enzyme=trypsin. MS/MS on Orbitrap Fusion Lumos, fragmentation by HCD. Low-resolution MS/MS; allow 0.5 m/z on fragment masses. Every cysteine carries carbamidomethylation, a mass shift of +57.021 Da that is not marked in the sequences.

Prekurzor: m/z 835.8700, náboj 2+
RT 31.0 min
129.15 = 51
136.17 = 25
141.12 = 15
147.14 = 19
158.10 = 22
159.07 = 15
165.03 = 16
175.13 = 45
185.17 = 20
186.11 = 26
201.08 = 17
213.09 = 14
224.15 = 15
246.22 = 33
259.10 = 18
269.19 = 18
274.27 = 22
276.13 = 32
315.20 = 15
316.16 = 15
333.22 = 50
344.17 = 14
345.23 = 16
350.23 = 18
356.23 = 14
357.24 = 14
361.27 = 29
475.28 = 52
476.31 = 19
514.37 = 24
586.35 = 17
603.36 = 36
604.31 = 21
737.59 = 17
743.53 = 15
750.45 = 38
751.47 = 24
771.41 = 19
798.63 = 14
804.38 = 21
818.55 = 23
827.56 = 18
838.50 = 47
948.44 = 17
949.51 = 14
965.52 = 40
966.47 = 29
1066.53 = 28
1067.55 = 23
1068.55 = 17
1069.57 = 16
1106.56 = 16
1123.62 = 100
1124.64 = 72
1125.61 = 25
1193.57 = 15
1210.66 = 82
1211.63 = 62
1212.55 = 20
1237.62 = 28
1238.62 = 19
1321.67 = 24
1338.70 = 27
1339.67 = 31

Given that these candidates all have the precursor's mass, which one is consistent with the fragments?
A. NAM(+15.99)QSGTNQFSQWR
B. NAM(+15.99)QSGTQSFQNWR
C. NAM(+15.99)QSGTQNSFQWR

Pick B, NAM(+15.99)QSGTQSFQNWR. Matched b and y fragment ions: 11 for A, 14 for B and 11 for C.

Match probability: 0.99
Fragment assignments: 1123.62 y9 | 1210.66 y10 | 1124.64 y9 13C | 1211.63 y10 13C | 475.28 y3 | 333.22 b3 | 175.13 y1 | 965.52 y7 | 750.45 y5 | 603.36 y4 | 361.27 y2 | 966.47 y7 13C | 1066.53 y8 | 1338.70 y11 | 186.11 b2 | 1321.67 y11-NH3 | 1067.55 y8 13C | 158.10 a2 or y1-NH3 | 476.31 y3 13C | 586.35 y4-NH3 | 1106.56 y9-NH3 | 316.16 b3-NH3 | 743.53 y12^2 | 1193.57 y10-NH3 | 315.20 b3-H2O | 344.17 y2-NH3